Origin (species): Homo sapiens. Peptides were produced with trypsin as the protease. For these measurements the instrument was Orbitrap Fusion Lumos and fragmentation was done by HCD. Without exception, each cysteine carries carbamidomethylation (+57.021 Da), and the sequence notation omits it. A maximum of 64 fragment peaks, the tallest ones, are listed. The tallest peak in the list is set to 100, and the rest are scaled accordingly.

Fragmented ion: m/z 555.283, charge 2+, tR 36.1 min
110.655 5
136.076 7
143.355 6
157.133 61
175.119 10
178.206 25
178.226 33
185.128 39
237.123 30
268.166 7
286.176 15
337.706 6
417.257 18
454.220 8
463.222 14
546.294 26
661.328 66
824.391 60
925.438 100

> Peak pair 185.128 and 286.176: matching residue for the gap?
A gap of 101.048 fits threonine (T), residue mass 101.048.

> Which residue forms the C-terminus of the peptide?
Arginine, i.e. R.

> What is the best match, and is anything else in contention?
ALTYDEK[GG]R, probability 0.99

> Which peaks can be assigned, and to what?
imm Y at 136.076, a2 at 157.133, y1 at 175.119, b2 at 185.128, b3-H2O at 268.166, b3 at 286.176, y2 at 417.257, y6-H2O++ at 454.220, y6++ at 463.222, y3 at 546.294, y4 at 661.328, y5 at 824.391, y6 at 925.438